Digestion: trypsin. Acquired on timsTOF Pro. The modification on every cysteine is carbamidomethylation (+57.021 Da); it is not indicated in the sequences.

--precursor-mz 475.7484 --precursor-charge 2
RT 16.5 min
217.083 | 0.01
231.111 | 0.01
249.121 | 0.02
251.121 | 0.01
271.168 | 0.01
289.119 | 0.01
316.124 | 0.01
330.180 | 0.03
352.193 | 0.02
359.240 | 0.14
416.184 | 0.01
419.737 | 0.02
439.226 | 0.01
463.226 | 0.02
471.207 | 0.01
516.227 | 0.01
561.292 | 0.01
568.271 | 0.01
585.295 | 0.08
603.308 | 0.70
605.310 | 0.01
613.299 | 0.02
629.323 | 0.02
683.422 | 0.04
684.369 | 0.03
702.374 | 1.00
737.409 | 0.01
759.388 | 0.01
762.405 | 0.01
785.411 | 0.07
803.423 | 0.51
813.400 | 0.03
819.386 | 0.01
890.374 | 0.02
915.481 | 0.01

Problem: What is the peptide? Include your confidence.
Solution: FTVEDAIR
P(correct): 99%

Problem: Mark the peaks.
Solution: 359.240: y3 +AIR, 603.308: y5 +ED, 702.374: y6 +V, 803.423: y7 +T, 249.121: b2 +FT, 585.295: y5-18, 684.369: y6-18, 785.411: y7-18, 231.111: b2-18, 330.180: b3-18